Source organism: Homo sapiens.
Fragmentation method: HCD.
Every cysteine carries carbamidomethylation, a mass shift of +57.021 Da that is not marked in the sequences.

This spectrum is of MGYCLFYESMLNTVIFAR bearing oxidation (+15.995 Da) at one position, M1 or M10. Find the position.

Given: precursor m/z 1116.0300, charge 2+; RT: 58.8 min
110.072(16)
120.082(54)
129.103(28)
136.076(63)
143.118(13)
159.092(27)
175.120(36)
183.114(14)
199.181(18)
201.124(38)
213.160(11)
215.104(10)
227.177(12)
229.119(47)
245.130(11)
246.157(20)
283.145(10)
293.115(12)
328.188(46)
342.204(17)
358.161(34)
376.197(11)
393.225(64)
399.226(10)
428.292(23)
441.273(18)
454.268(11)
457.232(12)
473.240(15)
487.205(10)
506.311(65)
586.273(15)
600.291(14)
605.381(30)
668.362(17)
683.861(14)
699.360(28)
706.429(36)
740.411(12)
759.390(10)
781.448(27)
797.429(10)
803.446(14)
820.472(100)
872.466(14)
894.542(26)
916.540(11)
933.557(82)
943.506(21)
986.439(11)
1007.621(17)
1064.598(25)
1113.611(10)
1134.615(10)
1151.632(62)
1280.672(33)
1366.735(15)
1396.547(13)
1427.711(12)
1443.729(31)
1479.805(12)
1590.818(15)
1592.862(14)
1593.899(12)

The ion evidence from y10 at 1151.632, y11 at 1280.672 and y12 at 1443.729 matches a modified M1 and not a modification on M10. Modified at M1: M(+15.99)GYCLFYESMLNTVIFAR.

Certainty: highly likely
Peak identities:
175.120  y1 +R
246.157  y2 +A
393.225  y3 +F
506.311  y4 +I
605.381  y5 +V
706.429  y6 +T
820.472  y7 +N
933.557  y8 +L
1064.598  y9 +M
1151.632  y10 +S
1280.672  y11 +E
1443.729  y12 +Y
1590.818  y13 +F
376.197  y3-NH3
803.446  y7-NH3
183.114  internal TV-H2O
201.124  internal TV
213.160  internal VI
293.115  internal YE
120.082  Imm-F
136.076  Imm-Y